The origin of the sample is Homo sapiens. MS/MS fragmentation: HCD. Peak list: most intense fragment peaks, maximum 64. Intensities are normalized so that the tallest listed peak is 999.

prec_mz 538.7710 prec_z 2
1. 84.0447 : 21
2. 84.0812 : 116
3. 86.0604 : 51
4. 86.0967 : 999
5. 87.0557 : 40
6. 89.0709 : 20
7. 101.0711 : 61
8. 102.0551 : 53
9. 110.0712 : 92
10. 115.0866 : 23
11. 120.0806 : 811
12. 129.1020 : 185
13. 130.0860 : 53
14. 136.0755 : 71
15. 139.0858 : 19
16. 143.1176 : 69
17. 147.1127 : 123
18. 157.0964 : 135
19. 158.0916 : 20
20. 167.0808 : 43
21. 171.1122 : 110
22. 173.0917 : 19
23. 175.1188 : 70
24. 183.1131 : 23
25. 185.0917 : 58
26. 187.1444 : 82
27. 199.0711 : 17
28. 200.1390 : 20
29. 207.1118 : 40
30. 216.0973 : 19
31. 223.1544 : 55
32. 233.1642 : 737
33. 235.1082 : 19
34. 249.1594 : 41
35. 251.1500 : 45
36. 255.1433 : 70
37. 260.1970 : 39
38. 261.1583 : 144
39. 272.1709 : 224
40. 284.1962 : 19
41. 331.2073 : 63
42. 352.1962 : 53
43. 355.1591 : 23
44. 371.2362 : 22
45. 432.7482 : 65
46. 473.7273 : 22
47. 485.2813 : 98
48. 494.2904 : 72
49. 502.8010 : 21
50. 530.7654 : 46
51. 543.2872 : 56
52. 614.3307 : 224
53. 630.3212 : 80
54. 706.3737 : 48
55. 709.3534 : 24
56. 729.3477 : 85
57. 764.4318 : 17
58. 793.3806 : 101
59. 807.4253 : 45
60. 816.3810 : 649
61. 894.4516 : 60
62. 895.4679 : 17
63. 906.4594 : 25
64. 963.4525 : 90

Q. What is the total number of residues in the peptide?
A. A total of 9 residues.

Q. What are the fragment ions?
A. {"E-H2O immonium": 84.04, "L/I immonium": 86.10, "N immonium": 87.06, "E immonium": 102.06, "F immonium": 120.08, "y1-NH3+": 158.09, "y1+": 175.12, "internal-FS-CO": 207.11, "a2+": 233.16, "internal-FS": 235.11, "y2-NH3+": 255.14, "b2+": 261.16, "y2+": 272.17, "y3+": 371.24, "y4+": 485.28, "y5+": 614.33, "y6+": 729.35, "y7+": 816.38, "y8+": 963.45}

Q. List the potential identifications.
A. LFSDENVPR
Est. probability: 99%